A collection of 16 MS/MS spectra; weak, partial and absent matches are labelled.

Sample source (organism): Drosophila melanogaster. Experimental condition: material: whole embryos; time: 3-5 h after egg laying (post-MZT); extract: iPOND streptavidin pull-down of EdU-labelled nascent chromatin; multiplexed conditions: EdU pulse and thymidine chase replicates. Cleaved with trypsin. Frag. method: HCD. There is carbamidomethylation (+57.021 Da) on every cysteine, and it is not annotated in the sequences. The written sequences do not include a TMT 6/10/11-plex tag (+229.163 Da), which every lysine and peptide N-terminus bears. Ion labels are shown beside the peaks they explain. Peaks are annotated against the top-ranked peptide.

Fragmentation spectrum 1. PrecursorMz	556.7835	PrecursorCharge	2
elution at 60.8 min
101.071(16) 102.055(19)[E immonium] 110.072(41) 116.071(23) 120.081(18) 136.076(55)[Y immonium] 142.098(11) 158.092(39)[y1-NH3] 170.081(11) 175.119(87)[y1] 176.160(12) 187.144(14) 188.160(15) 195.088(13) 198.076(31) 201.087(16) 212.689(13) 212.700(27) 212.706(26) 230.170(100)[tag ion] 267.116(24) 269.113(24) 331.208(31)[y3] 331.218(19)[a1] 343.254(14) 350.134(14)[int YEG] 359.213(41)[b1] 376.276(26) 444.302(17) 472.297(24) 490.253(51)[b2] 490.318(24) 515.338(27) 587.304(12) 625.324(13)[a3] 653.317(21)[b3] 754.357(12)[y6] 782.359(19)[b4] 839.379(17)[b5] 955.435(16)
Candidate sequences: {"EMYEGVR": "85%", "something else": "15%"}
Share of listed intensity explained: 52% | Bonds covered: 6 of 6 | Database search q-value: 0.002 | Source protein: Bystin (bys, P51406) | Measured neutral mass: 1111.552 Da

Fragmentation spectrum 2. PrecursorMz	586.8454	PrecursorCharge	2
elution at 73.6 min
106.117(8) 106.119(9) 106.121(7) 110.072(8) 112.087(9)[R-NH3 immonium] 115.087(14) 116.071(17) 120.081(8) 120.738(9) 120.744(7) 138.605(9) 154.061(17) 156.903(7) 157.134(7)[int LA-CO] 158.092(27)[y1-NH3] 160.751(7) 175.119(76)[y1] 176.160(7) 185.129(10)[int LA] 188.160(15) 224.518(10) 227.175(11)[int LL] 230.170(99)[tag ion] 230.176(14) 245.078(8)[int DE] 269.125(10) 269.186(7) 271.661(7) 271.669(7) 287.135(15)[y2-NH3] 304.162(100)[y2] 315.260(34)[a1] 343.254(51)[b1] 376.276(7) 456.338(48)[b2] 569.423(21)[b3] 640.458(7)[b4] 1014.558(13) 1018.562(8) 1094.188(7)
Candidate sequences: {"LLLANDER": "85%", "something else": "15%"}
Share of listed intensity explained: 69% | Bonds covered: 6 of 7 | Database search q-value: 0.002 | Source protein: Nucleolar MIF4G domain-containing protein 1 homolog (CG9004, Q9W020) | Measured neutral mass: 1171.676 Da

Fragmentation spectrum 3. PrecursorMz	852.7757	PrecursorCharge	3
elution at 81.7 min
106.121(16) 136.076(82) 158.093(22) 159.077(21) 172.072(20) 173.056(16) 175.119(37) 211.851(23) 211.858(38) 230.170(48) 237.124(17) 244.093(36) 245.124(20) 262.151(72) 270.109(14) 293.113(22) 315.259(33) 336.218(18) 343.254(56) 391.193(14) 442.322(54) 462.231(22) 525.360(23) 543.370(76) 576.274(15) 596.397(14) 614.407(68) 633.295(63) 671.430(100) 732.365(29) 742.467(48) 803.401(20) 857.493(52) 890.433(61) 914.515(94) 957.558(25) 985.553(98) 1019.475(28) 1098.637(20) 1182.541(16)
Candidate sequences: unidentified
Measured neutral mass: 2555.305 Da

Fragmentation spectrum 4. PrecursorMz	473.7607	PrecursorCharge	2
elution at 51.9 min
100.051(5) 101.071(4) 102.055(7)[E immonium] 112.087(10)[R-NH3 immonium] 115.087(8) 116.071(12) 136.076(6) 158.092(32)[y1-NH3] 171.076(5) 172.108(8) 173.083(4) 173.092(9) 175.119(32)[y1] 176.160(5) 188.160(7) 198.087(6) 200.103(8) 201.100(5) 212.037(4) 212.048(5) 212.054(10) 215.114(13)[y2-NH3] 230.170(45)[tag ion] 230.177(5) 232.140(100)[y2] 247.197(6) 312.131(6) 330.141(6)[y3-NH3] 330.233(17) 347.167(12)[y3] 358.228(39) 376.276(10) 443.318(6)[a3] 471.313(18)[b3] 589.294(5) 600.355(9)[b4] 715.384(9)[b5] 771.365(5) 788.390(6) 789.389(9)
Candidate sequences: {"AIGEDGR": "60%", "something else": "40%"}
Measured neutral mass: 945.507 Da

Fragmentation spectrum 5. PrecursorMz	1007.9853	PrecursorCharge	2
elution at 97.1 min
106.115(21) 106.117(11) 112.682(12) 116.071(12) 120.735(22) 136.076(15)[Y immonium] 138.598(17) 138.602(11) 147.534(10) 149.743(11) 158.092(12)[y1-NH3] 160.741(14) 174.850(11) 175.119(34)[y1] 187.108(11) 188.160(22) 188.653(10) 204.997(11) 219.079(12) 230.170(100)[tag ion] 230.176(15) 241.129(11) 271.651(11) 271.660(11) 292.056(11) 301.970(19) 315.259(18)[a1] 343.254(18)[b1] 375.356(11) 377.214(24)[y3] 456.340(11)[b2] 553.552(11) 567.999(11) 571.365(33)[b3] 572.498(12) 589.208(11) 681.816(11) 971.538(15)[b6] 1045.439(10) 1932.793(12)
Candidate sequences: {"LLDVWDMEEYDTTR": "90%"}
Share of listed intensity explained: 42% | Bonds covered: 6 of 13 | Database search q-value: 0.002 | Source protein: LD41005p (TAF1C-like, Q9W2G5) | Measured neutral mass: 2013.956 Da

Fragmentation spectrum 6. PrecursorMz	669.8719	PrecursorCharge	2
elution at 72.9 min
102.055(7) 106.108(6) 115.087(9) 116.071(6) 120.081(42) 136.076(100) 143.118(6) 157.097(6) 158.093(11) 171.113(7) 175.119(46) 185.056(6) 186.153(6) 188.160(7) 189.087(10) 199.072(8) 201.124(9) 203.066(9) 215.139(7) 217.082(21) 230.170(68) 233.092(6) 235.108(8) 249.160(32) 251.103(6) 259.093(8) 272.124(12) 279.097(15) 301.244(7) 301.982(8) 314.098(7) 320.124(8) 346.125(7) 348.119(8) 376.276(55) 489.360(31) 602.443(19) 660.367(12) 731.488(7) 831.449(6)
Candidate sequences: unknown
Measured neutral mass: 1337.729 Da

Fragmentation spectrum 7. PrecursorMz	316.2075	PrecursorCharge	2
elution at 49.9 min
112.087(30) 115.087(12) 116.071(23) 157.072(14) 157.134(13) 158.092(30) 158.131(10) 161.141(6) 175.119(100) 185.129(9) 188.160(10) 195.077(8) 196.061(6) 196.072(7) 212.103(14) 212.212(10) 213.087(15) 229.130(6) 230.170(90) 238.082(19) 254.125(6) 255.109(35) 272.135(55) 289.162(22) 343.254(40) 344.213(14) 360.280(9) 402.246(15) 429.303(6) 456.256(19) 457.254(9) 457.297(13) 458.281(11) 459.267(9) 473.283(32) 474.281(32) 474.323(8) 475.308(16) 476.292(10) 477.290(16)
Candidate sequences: unassigned
Measured neutral mass: 630.400 Da

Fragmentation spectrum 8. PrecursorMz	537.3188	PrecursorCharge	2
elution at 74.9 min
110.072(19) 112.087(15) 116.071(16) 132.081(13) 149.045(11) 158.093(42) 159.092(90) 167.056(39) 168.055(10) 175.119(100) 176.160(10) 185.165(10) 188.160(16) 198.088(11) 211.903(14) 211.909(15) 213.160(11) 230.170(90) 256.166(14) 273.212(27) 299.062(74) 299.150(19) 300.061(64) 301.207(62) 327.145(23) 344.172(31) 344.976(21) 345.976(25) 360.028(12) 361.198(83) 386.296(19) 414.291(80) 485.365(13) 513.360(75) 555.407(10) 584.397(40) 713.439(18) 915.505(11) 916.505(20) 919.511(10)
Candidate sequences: no confident match
Measured neutral mass: 1072.623 Da

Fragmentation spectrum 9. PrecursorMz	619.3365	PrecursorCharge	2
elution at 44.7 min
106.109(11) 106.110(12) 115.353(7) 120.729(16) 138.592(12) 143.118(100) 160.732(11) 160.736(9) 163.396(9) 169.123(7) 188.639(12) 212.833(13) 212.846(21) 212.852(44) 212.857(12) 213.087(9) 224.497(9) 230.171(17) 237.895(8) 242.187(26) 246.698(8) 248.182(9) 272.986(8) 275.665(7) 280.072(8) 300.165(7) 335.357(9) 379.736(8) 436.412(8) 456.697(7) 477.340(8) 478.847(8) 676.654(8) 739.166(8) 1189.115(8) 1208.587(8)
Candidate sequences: unidentified
Measured neutral mass: 1236.658 Da

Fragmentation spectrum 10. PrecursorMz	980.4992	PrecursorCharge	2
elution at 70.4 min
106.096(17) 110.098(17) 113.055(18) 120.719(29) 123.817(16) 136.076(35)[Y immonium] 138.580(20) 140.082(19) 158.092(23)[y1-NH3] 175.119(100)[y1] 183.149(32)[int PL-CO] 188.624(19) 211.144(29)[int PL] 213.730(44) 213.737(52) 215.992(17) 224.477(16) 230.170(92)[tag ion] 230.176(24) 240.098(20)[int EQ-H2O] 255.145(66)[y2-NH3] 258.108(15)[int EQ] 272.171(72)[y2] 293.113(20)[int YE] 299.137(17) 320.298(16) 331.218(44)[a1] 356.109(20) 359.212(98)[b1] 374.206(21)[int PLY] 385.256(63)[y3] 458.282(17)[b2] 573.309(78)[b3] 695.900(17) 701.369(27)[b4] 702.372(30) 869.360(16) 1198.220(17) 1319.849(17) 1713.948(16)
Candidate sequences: {"EVDQPLYEQEDIPR": "90%"}
Share of listed intensity explained: 64% | Bonds covered: 7 of 13 | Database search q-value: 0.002 | Source protein: LEM domain-containing protein Bocksbeutel (bocks, Q709R6) | Measured neutral mass: 1958.984 Da

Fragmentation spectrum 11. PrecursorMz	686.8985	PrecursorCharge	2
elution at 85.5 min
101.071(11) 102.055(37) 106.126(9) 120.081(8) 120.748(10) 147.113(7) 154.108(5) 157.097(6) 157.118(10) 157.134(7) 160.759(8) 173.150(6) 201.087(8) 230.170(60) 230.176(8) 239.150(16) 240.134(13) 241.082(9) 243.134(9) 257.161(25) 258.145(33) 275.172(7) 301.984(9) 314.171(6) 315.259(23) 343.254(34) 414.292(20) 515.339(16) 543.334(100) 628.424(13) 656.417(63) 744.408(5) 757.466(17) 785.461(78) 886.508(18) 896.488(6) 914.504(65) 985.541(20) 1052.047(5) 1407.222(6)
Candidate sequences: unassigned
Measured neutral mass: 1371.782 Da

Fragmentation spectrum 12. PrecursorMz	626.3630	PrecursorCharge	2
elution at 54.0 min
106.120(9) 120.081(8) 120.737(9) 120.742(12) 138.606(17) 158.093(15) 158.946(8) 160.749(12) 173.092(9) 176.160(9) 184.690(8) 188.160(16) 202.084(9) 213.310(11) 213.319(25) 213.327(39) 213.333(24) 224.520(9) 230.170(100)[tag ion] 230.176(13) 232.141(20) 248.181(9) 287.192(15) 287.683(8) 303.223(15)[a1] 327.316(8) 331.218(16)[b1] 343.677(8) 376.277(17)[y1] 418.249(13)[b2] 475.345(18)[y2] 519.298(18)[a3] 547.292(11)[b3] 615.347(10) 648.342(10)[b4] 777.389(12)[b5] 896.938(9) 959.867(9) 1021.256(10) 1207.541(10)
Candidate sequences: {"TSETEVK": "85%", "something else": "15%"}
Share of listed intensity explained: 38% | Bonds covered: 6 of 6 | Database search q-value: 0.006 | Source protein: Su(Var)2-HP2, isoform A (Su(var)2-HP2, A1Z9S6) | Measured neutral mass: 1250.711 Da

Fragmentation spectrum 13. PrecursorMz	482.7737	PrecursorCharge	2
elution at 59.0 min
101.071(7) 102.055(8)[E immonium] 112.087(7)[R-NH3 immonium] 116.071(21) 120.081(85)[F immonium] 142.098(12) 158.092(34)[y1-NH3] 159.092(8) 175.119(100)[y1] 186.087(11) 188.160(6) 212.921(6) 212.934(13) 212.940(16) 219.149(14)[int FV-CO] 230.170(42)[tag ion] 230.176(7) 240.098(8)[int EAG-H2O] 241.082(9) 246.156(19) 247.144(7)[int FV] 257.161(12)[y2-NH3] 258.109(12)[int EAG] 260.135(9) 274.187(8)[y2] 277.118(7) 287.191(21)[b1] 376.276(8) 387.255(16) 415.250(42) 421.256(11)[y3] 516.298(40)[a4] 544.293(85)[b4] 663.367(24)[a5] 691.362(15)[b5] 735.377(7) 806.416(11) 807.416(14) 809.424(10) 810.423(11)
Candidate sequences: {"GEAGFVR": "50%", "something else": "50%"}
Measured neutral mass: 963.533 Da

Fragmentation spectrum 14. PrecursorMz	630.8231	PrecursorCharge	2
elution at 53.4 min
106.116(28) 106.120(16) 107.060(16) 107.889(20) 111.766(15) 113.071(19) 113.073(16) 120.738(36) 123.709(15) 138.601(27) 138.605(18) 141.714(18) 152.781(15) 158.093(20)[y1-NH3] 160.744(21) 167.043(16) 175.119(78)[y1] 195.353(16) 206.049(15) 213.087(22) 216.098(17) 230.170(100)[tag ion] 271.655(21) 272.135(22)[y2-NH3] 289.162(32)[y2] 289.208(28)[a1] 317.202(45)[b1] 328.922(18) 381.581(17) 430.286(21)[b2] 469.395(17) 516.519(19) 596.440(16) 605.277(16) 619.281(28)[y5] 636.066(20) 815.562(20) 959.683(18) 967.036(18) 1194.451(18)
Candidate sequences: {"SLPDSNENR": "80%", "something else": "20%"}
Measured neutral mass: 1259.632 Da

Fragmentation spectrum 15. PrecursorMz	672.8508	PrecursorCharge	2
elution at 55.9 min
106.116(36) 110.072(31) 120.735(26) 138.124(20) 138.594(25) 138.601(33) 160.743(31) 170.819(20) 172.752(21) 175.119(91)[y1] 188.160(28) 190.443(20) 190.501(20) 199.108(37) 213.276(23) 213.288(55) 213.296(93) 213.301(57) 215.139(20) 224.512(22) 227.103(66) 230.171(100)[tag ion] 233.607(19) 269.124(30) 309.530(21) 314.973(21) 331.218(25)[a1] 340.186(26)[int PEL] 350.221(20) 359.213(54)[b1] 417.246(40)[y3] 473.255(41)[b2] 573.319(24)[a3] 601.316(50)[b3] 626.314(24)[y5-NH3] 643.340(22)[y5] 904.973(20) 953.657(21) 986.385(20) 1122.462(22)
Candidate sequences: {"ENQTPELER": "80%", "something else": "20%"}
Measured neutral mass: 1343.687 Da

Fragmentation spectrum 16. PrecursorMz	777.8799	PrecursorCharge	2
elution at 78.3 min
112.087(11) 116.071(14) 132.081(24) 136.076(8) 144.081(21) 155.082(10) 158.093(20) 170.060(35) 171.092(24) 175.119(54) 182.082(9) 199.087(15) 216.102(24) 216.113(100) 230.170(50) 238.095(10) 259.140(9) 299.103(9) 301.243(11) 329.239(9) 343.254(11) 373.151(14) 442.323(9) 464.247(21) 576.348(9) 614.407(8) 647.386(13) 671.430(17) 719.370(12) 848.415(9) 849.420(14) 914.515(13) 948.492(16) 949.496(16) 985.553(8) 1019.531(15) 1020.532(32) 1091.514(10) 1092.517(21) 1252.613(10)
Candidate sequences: not identified
Measured neutral mass: 1553.745 Da